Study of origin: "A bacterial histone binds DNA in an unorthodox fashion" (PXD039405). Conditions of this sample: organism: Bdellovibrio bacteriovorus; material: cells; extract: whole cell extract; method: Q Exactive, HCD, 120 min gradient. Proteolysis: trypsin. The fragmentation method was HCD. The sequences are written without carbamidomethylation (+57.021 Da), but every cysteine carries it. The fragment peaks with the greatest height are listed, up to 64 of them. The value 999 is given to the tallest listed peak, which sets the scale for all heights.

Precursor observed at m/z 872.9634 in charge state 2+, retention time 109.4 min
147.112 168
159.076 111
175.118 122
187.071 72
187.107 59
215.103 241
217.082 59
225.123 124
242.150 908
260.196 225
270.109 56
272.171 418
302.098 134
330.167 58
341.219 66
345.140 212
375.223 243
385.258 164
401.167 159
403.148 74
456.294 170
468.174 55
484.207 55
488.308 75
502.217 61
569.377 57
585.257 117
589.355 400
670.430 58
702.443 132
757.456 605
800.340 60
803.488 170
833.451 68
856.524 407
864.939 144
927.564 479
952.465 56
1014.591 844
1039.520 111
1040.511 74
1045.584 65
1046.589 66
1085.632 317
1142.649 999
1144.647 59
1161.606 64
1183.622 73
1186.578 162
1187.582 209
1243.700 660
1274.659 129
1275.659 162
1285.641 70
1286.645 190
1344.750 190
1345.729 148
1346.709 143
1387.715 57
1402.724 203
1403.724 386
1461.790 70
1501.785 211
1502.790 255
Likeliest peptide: VDADTTGASAVSTLALPR - 90%
Molecular formula: C73H125N21O28
Error: +6.8 ppm
Explained intensity: 52%
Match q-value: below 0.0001
Protein match: Putative UVB-resistance protein (Bd2486, Q6MKB8)
Residues: 55-72
Organism: Bdellovibrio bacteriovorus
Order not fixed by the main ion series: V1-D2, A3-D4
Identified fragments: internal-TG = 159.076; y1+ = 175.118; internal-DA = 187.071; a2+ = 187.107; b2+ = 215.103; internal-DT = 217.082; y2+ = 272.171; internal-DAD = 302.098; y3+ = 385.258; b4+ = 401.167; internal-DADT = 403.148; y4+ = 456.294; b5-H2O+ = 484.207; b5+ = 502.217; y5+ = 569.377; b6-H2O+ = 585.257; y6+ = 670.430; y7+ = 757.456; b9-H2O+ = 800.340; y8+ = 856.524; y9+ = 927.564; y10+ = 1014.591; y11+ = 1085.632; y12+ = 1142.649; y13+ = 1243.700; y14+ = 1344.750